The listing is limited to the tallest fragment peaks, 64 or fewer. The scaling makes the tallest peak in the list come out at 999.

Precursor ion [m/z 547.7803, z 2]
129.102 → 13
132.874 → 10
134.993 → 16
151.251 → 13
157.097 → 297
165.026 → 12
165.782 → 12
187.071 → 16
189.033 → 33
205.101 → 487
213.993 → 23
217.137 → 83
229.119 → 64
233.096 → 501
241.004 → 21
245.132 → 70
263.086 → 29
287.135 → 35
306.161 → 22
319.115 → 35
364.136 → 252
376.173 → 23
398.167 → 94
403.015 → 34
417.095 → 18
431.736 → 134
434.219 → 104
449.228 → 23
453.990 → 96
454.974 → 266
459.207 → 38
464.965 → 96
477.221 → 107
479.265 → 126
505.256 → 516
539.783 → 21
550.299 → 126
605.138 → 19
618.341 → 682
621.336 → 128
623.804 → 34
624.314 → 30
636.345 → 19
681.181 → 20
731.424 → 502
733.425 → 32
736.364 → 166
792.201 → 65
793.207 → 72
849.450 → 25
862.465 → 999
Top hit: TMMLLAQMR (0.99)
Modifications: none
Theoretical neutral mass: 1093.5446 Da
Precursor error: +1.3 ppm
Backbone bonds with an ion: 6 of 8
Organism: Homo sapiens
Neutral mass: 1093.546 Da
Peaks accounted for: 205.101 [a2+], 217.137 [internal ML-CO], 233.096 [b2+], 245.132 [internal ML], 263.086 [internal MM], 306.161 [y2+], 364.136 [b3+], 376.173 [internal MML], 431.736 [y7++], 434.219 [y3+], 449.228 [a4+], 459.207 [b4-H2O+], 477.221 [b4+], 505.256 [y4+], 618.341 [y5+], 731.424 [y6+], 862.465 [y7+]

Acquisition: This one is from Homo sapiens. The protein sample was treated with trypsin for digestion. Fragmentation was done with HCD.